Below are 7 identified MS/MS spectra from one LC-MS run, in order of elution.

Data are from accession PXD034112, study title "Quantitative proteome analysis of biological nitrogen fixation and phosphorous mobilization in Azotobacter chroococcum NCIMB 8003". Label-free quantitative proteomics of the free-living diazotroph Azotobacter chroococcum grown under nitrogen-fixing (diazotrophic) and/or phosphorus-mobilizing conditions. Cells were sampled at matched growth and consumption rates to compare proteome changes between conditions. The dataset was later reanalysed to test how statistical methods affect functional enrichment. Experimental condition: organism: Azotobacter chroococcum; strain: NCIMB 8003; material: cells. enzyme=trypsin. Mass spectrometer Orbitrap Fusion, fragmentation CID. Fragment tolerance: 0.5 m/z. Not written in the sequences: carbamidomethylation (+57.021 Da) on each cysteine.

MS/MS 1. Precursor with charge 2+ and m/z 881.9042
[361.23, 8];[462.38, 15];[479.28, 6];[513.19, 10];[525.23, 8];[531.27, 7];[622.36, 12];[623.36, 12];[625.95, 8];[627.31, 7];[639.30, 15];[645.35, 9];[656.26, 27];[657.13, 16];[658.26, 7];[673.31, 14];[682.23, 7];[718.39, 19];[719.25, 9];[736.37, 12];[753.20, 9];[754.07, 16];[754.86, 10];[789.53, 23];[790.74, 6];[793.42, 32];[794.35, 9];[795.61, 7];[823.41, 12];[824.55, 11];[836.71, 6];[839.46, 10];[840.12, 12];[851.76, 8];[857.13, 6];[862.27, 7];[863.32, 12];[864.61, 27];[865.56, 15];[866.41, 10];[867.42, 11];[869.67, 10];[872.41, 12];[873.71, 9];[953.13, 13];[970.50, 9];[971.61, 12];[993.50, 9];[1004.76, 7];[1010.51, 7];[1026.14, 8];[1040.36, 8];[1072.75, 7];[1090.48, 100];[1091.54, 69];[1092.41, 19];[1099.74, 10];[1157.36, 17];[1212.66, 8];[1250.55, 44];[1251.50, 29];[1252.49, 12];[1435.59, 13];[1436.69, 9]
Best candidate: ANAAGQCPLSGNCTWR (very high, 99%)
Theoretical neutral mass: 1761.7675 Da | Precursor error: +14.9 ppm | Explained intensity: 56% | Bonds covered: 11 of 15
Fragment ions:
[361.23, 8] y2;[462.38, 15] y3;[479.28, 6] ?;[513.19, 10] b6;[525.23, 8] ?;[531.27, 7] ?;[622.36, 12] y4;[623.36, 12] ?;[625.95, 8] y10(2+);[627.31, 7] ?;[639.30, 15] ?;[645.35, 9] a7;[656.26, 27] b7-17;[657.13, 16] ?;[658.26, 7] ?;[673.31, 14] b7;[682.23, 7] ?;[718.39, 19] y5-18 or y12(2+);[719.25, 9] ?;[736.37, 12] y5;[753.20, 9] ?;[754.07, 16] y13(2+);[754.86, 10] ?;[789.53, 23] y14(2+);[790.74, 6] ?;[793.42, 32] y6;[794.35, 9] y6 M+1;[795.61, 7] ?;[823.41, 12] ?;[824.55, 11] ?;[836.71, 6] ?;[839.46, 10] ?;[840.12, 12] ?;[851.76, 8] ?;[857.13, 6] ?;[862.27, 7] y7-18;[863.32, 12] y7-17;[864.61, 27] ?;[865.56, 15] ?;[866.41, 10] ?;[867.42, 11] ?;[869.67, 10] ?;[872.41, 12] ?;[873.71, 9] ?;[953.13, 13] ?;[970.50, 9] b10;[971.61, 12] ?;[993.50, 9] y8;[1004.76, 7] ?;[1010.51, 7] b11-17;[1026.14, 8] ?;[1040.36, 8] ?;[1072.75, 7] ?;[1090.48, 100] y9;[1091.54, 69] y9 M+1;[1092.41, 19] ?;[1099.74, 10] ?;[1157.36, 17] ?;[1212.66, 8] ?;[1250.55, 44] y10;[1251.50, 29] y10 M+1;[1252.49, 12] ?;[1435.59, 13] y12;[1436.69, 9] y12 M+1

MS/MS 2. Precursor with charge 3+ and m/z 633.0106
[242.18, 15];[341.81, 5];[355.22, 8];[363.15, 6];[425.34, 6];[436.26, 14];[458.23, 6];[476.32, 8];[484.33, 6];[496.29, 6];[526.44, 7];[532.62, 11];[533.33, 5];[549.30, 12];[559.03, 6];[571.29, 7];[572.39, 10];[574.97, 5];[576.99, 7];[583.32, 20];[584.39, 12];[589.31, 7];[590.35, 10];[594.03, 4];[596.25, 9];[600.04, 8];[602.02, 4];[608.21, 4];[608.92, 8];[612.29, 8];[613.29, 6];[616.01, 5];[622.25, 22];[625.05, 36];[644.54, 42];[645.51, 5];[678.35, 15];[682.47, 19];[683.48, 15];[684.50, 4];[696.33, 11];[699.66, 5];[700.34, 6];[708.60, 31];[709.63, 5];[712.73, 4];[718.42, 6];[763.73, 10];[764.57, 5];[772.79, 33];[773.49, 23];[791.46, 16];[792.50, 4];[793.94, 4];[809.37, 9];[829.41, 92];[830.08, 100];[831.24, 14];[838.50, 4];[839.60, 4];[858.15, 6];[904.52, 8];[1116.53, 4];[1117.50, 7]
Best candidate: TPGVQYTSPGAGVVSAIHR (high, 90%)
Theoretical neutral mass: 1895.9854 Da | Precursor error: +13.0 ppm | Explained intensity: 12% | Bonds covered: 9 of 18
Fragment ions:
[242.18, 15] b5(2+);[341.81, 5] y6(2+);[355.22, 8] b4;[363.15, 6] ?;[425.34, 6] y3;[436.26, 14] ?;[458.23, 6] ?;[476.32, 8] ?;[484.33, 6] ?;[496.29, 6] y4;[526.44, 7] ?;[532.62, 11] y11(2+);[533.33, 5] ?;[549.30, 12] ?;[559.03, 6] ?;[571.29, 7] ?;[572.39, 10] ?;[574.97, 5] ?;[576.99, 7] ?;[583.32, 20] y5;[584.39, 12] ?;[589.31, 7] ?;[590.35, 10] ?;[594.03, 4] ?;[596.25, 9] ?;[600.04, 8] ?;[602.02, 4] ?;[608.21, 4] ?;[608.92, 8] ?;[612.29, 8] ?;[613.29, 6] ?;[616.01, 5] ?;[622.25, 22] ?;[625.05, 36] ?;[644.54, 42] ?;[645.51, 5] ?;[678.35, 15] ?;[682.47, 19] y6;[683.48, 15] ?;[684.50, 4] ?;[696.33, 11] ?;[699.66, 5] ?;[700.34, 6] ?;[708.60, 31] ?;[709.63, 5] ?;[712.73, 4] ?;[718.42, 6] ?;[763.73, 10] ?;[764.57, 5] ?;[772.79, 33] ?;[773.49, 23] ?;[791.46, 16] ?;[792.50, 4] ?;[793.94, 4] ?;[809.37, 9] ?;[829.41, 92] ?;[830.08, 100] ?;[831.24, 14] ?;[838.50, 4] y8;[839.60, 4] ?;[858.15, 6] ?;[904.52, 8] ?;[1116.53, 4] b12;[1117.50, 7] ?

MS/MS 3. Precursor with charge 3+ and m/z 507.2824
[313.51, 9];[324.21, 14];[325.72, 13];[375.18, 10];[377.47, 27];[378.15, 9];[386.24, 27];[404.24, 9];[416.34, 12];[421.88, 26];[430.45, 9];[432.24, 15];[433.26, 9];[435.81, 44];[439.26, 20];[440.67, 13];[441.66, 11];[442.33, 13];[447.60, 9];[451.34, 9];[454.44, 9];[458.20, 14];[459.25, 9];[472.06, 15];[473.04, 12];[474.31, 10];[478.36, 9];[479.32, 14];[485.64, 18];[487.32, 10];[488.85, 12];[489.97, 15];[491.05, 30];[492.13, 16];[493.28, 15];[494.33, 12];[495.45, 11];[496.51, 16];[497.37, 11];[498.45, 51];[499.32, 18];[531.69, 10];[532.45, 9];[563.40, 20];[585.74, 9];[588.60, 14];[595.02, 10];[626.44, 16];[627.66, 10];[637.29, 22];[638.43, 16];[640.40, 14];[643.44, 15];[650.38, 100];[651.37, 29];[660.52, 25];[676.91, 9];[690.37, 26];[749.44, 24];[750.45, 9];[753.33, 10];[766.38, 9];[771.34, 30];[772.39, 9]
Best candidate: SLQEGQQVSFVAVK (very high, 99%)
Theoretical neutral mass: 1518.8042 Da | Precursor error: +13.9 ppm | Explained intensity: 37% | Bonds covered: 7 of 13
Fragment ions:
[313.51, 9] ?;[324.21, 14] ?;[325.72, 13] ?;[375.18, 10] y7(2+);[377.47, 27] ?;[378.15, 9] ?;[386.24, 27] b7(2+);[404.24, 9] ?;[416.34, 12] y4;[421.88, 26] ?;[430.45, 9] ?;[432.24, 15] ?;[433.26, 9] ?;[435.81, 44] b8(2+);[439.26, 20] y8(2+);[440.67, 13] ?;[441.66, 11] ?;[442.33, 13] ?;[447.60, 9] ?;[451.34, 9] ?;[454.44, 9] ?;[458.20, 14] b4;[459.25, 9] ?;[472.06, 15] ?;[473.04, 12] ?;[474.31, 10] ?;[478.36, 9] ?;[479.32, 14] b9(2+);[485.64, 18] ?;[487.32, 10] ?;[488.85, 12] ?;[489.97, 15] ?;[491.05, 30] ?;[492.13, 16] ?;[493.28, 15] ?;[494.33, 12] ?;[495.45, 11] ?;[496.51, 16] ?;[497.37, 11] ?;[498.45, 51] ?;[499.32, 18] ?;[531.69, 10] ?;[532.45, 9] ?;[563.40, 20] y5;[585.74, 9] ?;[588.60, 14] ?;[595.02, 10] ?;[626.44, 16] ?;[627.66, 10] ?;[637.29, 22] ?;[638.43, 16] ?;[640.40, 14] ?;[643.44, 15] b6;[650.38, 100] y6;[651.37, 29] y6 M+1;[660.52, 25] y12(2+);[676.91, 9] ?;[690.37, 26] ?;[749.44, 24] y7;[750.45, 9] y7 M+1;[753.33, 10] ?;[766.38, 9] ?;[771.34, 30] b7;[772.39, 9] b7 M+1

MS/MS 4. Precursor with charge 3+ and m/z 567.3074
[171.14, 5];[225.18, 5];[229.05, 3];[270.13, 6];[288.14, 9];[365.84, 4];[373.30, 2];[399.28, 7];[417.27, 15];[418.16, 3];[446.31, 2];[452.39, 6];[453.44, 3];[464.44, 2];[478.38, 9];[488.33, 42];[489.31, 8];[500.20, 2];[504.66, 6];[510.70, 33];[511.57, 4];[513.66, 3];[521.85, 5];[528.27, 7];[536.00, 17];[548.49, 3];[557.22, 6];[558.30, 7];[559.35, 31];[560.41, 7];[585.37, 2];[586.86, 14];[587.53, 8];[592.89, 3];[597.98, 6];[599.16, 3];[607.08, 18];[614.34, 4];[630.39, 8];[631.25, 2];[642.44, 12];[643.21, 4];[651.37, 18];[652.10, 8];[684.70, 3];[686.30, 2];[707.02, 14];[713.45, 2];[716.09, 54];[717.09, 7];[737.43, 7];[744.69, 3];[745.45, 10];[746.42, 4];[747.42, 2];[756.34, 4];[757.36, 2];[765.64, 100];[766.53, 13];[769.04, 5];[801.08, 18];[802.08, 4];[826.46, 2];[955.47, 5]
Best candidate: VAVEEGKLEDAAAELR (very high, 99%)
Theoretical neutral mass: 1698.8788 Da | Precursor error: +12.7 ppm | Explained intensity: 75% | Bonds covered: 14 of 15
Fragment ions:
[171.14, 5] b2;[225.18, 5] ?;[229.05, 3] ?;[270.13, 6] ?;[288.14, 9] y2;[365.84, 4] ?;[373.30, 2] ?;[399.28, 7] ?;[417.27, 15] y3;[418.16, 3] y3 M+1;[446.31, 2] ?;[452.39, 6] ?;[453.44, 3] ?;[464.44, 2] ?;[478.38, 9] b9(2+);[488.33, 42] y4;[489.31, 8] y4 M+1;[500.20, 2] ?;[504.66, 6] ?;[510.70, 33] y14(3+);[511.57, 4] ?;[513.66, 3] ?;[521.85, 5] ?;[528.27, 7] b5;[536.00, 17] b10(2+);[548.49, 3] ?;[557.22, 6] ?;[558.30, 7] y10(2+);[559.35, 31] y5;[560.41, 7] y5 M+1;[585.37, 2] b6;[586.86, 14] y11(2+);[587.53, 8] ?;[592.89, 3] ?;[597.98, 6] ?;[599.16, 3] ?;[607.08, 18] b12(2+);[614.34, 4] ?;[630.39, 8] y6;[631.25, 2] y6 M+1;[642.44, 12] b13(2+) or y12-18(2+);[643.21, 4] ?;[651.37, 18] y12(2+);[652.10, 8] ?;[684.70, 3] ?;[686.30, 2] ?;[707.02, 14] b14(2+) or y13-18(2+);[713.45, 2] b7;[716.09, 54] y13(2+);[717.09, 7] ?;[737.43, 7] ?;[744.69, 3] ?;[745.45, 10] y7;[746.42, 4] y7 M+1;[747.42, 2] ?;[756.34, 4] ?;[757.36, 2] ?;[765.64, 100] y14(2+);[766.53, 13] ?;[769.04, 5] ?;[801.08, 18] y15(2+);[802.08, 4] ?;[826.46, 2] b8;[955.47, 5] b9

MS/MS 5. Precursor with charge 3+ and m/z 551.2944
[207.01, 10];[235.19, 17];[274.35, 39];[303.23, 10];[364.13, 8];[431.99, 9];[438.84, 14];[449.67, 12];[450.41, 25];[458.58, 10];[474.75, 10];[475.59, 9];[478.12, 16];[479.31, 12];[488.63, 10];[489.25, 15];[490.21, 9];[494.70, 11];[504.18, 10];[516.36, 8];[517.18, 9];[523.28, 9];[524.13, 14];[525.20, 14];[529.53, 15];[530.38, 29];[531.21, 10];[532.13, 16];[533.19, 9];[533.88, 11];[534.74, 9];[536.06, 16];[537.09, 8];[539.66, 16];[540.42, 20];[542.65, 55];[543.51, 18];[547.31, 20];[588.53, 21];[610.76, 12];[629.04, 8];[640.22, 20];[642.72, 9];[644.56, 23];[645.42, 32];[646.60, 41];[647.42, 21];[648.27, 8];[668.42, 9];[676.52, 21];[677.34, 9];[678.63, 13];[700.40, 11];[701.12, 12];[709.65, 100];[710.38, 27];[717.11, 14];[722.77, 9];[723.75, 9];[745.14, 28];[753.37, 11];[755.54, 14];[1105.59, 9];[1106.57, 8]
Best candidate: YAELERTLEPFGAR (very high, 99%)
Theoretical neutral mass: 1650.8366 Da | Precursor error: +15.0 ppm | Explained intensity: 36% | Bonds covered: 9 of 13
Fragment ions:
[207.01, 10] ?;[235.19, 17] b2;[274.35, 39] y5(2+);[303.23, 10] y3;[364.13, 8] b3;[431.99, 9] ?;[438.84, 14] ?;[449.67, 12] ?;[450.41, 25] y4;[458.58, 10] ?;[474.75, 10] ?;[475.59, 9] ?;[478.12, 16] ?;[479.31, 12] ?;[488.63, 10] ?;[489.25, 15] b8(2+);[490.21, 9] ?;[494.70, 11] ?;[504.18, 10] ?;[516.36, 8] ?;[517.18, 9] ?;[523.28, 9] ?;[524.13, 14] y9(2+);[525.20, 14] ?;[529.53, 15] ?;[530.38, 29] y5-17;[531.21, 10] y5-17 M+1;[532.13, 16] ?;[533.19, 9] ?;[533.88, 11] ?;[534.74, 9] ?;[536.06, 16] ?;[537.09, 8] ?;[539.66, 16] ?;[540.42, 20] ?;[542.65, 55] ?;[543.51, 18] ?;[547.31, 20] y5;[588.53, 21] y10(2+);[610.76, 12] ?;[629.04, 8] ?;[640.22, 20] ?;[642.72, 9] ?;[644.56, 23] ?;[645.42, 32] ?;[646.60, 41] ?;[647.42, 21] ?;[648.27, 8] ?;[668.42, 9] ?;[676.52, 21] y6;[677.34, 9] y6 M+1;[678.63, 13] ?;[700.40, 11] ?;[701.12, 12] ?;[709.65, 100] y12(2+);[710.38, 27] ?;[717.11, 14] ?;[722.77, 9] ?;[723.75, 9] ?;[745.14, 28] y13(2+);[753.37, 11] ?;[755.54, 14] ?;[1105.59, 9] b9;[1106.57, 8] b9 M+1

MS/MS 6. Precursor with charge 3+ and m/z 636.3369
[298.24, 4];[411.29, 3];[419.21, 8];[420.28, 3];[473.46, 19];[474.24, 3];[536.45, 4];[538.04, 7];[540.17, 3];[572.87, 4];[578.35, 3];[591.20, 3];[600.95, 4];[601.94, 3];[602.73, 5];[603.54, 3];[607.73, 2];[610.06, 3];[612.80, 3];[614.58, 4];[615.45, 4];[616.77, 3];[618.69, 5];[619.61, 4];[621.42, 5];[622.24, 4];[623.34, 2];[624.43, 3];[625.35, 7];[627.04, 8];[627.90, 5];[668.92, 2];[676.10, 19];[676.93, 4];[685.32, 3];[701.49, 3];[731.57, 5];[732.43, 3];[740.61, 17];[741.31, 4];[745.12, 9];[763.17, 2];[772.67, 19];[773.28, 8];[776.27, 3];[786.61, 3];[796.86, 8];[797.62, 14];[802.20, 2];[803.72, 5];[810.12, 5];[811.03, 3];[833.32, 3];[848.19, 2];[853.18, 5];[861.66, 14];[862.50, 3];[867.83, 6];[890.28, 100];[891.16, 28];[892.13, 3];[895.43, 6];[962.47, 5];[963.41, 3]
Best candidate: KGELEFEEAAIRDMIR (very high, 99%)
Theoretical neutral mass: 1905.9618 Da | Precursor error: +14.2 ppm | Explained intensity: 43% | Bonds covered: 7 of 15
Fragment ions:
[298.24, 4] ?;[411.29, 3] ?;[419.21, 8] y3;[420.28, 3] y3 M+1;[473.46, 19] y8(2+);[474.24, 3] ?;[536.45, 4] ?;[538.04, 7] ?;[540.17, 3] ?;[572.87, 4] ?;[578.35, 3] ?;[591.20, 3] ?;[600.95, 4] ?;[601.94, 3] ?;[602.73, 5] ?;[603.54, 3] ?;[607.73, 2] ?;[610.06, 3] ?;[612.80, 3] ?;[614.58, 4] ?;[615.45, 4] ?;[616.77, 3] ?;[618.69, 5] ?;[619.61, 4] ?;[621.42, 5] ?;[622.24, 4] ?;[623.34, 2] ?;[624.43, 3] ?;[625.35, 7] ?;[627.04, 8] ?;[627.90, 5] ?;[668.92, 2] ?;[676.10, 19] y11(2+);[676.93, 4] ?;[685.32, 3] ?;[701.49, 3] ?;[731.57, 5] ?;[732.43, 3] ?;[740.61, 17] y12(2+);[741.31, 4] ?;[745.12, 9] b13(2+);[763.17, 2] ?;[772.67, 19] ?;[773.28, 8] ?;[776.27, 3] ?;[786.61, 3] ?;[796.86, 8] ?;[797.62, 14] ?;[802.20, 2] ?;[803.72, 5] ?;[810.12, 5] ?;[811.03, 3] ?;[833.32, 3] b7;[848.19, 2] ?;[853.18, 5] ?;[861.66, 14] y14(2+);[862.50, 3] ?;[867.83, 6] ?;[890.28, 100] y15(2+);[891.16, 28] ?;[892.13, 3] ?;[895.43, 6] ?;[962.47, 5] b8;[963.41, 3] b8 M+1

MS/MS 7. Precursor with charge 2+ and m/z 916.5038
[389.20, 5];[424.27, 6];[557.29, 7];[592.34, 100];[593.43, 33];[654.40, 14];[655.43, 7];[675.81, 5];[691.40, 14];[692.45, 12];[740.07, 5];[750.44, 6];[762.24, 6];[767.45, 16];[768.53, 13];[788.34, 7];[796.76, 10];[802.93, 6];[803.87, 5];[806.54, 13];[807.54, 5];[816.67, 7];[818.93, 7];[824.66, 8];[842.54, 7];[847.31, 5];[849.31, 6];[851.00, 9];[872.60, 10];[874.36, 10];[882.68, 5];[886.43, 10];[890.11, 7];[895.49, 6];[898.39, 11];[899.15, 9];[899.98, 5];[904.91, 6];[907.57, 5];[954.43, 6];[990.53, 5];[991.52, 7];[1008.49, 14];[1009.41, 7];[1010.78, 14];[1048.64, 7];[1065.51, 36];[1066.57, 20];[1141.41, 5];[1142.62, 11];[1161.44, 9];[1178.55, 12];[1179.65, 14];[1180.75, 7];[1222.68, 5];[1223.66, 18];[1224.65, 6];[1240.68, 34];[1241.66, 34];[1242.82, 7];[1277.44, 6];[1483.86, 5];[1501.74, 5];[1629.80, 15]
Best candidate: ELAQLVLGTTDVPYQGK (very high, 99%)
Theoretical neutral mass: 1830.9727 Da | Precursor error: +11.1 ppm | Explained intensity: 53% | Bonds covered: 5 of 16
Fragment ions:
[389.20, 5] ?;[424.27, 6] b4-18;[557.29, 7] ?;[592.34, 100] y5;[593.43, 33] y5 M+1;[654.40, 14] b6;[655.43, 7] b6 M+1;[675.81, 5] ?;[691.40, 14] y6;[692.45, 12] ?;[740.07, 5] ?;[750.44, 6] b7-17;[762.24, 6] ?;[767.45, 16] b7;[768.53, 13] ?;[788.34, 7] y7-18;[796.76, 10] ?;[802.93, 6] ?;[803.87, 5] ?;[806.54, 13] y7 or b8-18;[807.54, 5] ?;[816.67, 7] ?;[818.93, 7] ?;[824.66, 8] ?;[842.54, 7] ?;[847.31, 5] ?;[849.31, 6] ?;[851.00, 9] ?;[872.60, 10] ?;[874.36, 10] ?;[882.68, 5] ?;[886.43, 10] ?;[890.11, 7] ?;[895.49, 6] ?;[898.39, 11] ?;[899.15, 9] ?;[899.98, 5] ?;[904.91, 6] ?;[907.57, 5] ?;[954.43, 6] ?;[990.53, 5] y9-18;[991.52, 7] y9-17;[1008.49, 14] y9;[1009.41, 7] y9 M+1;[1010.78, 14] ?;[1048.64, 7] ?;[1065.51, 36] y10;[1066.57, 20] y10 M+1;[1141.41, 5] ?;[1142.62, 11] ?;[1161.44, 9] ?;[1178.55, 12] y11;[1179.65, 14] ?;[1180.75, 7] ?;[1222.68, 5] b12-18;[1223.66, 18] b12-17;[1224.65, 6] b12-17 M+1;[1240.68, 34] b12;[1241.66, 34] ?;[1242.82, 7] ?;[1277.44, 6] ?;[1483.86, 5] b14-17;[1501.74, 5] y14-17;[1629.80, 15] ?